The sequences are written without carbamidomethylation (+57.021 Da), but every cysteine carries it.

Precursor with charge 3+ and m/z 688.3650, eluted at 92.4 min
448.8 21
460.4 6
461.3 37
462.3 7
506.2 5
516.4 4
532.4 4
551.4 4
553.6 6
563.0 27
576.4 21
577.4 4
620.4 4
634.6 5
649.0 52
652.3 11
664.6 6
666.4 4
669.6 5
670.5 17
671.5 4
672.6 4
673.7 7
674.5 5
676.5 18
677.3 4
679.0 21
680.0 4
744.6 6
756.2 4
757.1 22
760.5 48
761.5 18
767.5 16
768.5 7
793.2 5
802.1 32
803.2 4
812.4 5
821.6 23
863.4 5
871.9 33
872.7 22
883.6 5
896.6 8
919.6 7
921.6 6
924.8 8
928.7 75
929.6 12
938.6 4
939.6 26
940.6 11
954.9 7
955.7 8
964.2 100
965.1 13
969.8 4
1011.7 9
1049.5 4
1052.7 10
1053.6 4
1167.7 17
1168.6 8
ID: K(+8.01)ALTETDGDIDK(+8.01)AIDYLR(+10.01) (99%)
Molecular formula: C70[13C]18H145N15[15N]8O32
Monoisotopic mass: 2062.0793 Da
Error: -3.0 ppm
Matched intensity: 75%
Order taken from the database: T6-D7, A13-I14, L17-R18
Ion assignments:
448.8,y7^2
461.3,y3
462.3,y3 M+1
551.4,b5
563.0,y9^2
576.4,y4
577.4,y4 M+1
620.4,y10^2
649.0,y11^2
652.3,b12^2 or b6
679.0,b13-18^2
744.6,b14^2
757.1,y13^2
760.5,y6
761.5,y6 M+1
767.5,b7
768.5,b7 M+1
802.1,b15^2
821.6,y14^2
871.9,y15^2
883.6,b16^2
896.6,y7
928.7,y16^2
939.6,b9
940.6,b9 M+1
964.2,y17^2
1011.7,y8
1052.7,b10
1053.6,b10 M+1
1167.7,b11
1168.6,b11 M+1

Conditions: Source species: Staphylococcus aureus subsp. aureus str. Newman. Protein digestion was performed with trypsin. Note that fragmentation was by CID. MS2 resolution: low (0.5 m/z tolerance).